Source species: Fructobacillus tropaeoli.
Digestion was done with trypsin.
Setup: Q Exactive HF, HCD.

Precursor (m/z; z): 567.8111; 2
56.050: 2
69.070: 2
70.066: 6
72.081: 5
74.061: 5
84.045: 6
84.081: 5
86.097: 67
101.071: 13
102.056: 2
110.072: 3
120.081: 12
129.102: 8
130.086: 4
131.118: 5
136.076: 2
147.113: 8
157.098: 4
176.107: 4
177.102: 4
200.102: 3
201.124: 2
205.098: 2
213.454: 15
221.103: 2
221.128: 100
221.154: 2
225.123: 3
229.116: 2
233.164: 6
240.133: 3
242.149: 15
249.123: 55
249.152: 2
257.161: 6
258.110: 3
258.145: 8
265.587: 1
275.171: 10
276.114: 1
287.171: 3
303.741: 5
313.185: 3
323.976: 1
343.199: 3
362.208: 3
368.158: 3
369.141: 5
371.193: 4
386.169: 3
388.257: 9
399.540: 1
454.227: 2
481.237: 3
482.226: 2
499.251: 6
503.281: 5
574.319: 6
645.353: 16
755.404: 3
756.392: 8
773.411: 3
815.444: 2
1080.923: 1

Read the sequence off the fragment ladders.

The precursor is at m/z 567.8111, its charge is 2+, and its neutral mass is 1133.608 Da.

The y series is read from the C-terminus and starts from water plus a proton (19.018):
y1 147.113: +128.095 = K
y2 275.171: +128.058 = Q
y3 388.257: +113.086 = L/I
y4 503.281: +115.024 = D
y5 574.319: +71.038 = A
y6 645.353: +71.034 = A
y7 773.411: +128.058 = Q
End of the y ladder to MH+: 361.20 = residues not identified by this step

From a start of one proton (1.007), the b ions read from the N-terminal end:
b2 249.123: +248.116 = possibly F + T (order not shown)
b3 362.208: +113.085 = L/I

That gives <248.116>LQAADLQK; these steps do not settle the rest. Read L as L or I.

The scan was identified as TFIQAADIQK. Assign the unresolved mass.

248.116: TF, 248.116 by calculation
Total: 1133.608 Da calculated, 1133.608 Da from the precursor.

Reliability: confident
Ions assigned: a1 = 74.06; immonium Q-NH3 = 84.05; immonium K-NH3 = 84.08; immonium L/I = 86.10; immonium Q = 101.07; immonium F = 120.08; y1-H2O = 129.10; y1-NH3 = 130.09; y1 = 147.11; internal-QA = 200.10; internal-DI-CO = 201.12; a2 = 221.13; internal-DI = 229.12; internal-IQ = 242.15; b2 = 249.12; y2-H2O = 257.16; internal-AAD = 258.11; y2-NH3 = 258.15; y2 = 275.17; internal-IQA = 313.19; b3 = 362.21; internal-AADI = 371.19; internal-QAAD = 386.17; y3 = 388.26; y4 = 503.28; y5 = 574.32; y6 = 645.35; y7-H2O = 755.40; y7-NH3 = 756.39; y7 = 773.41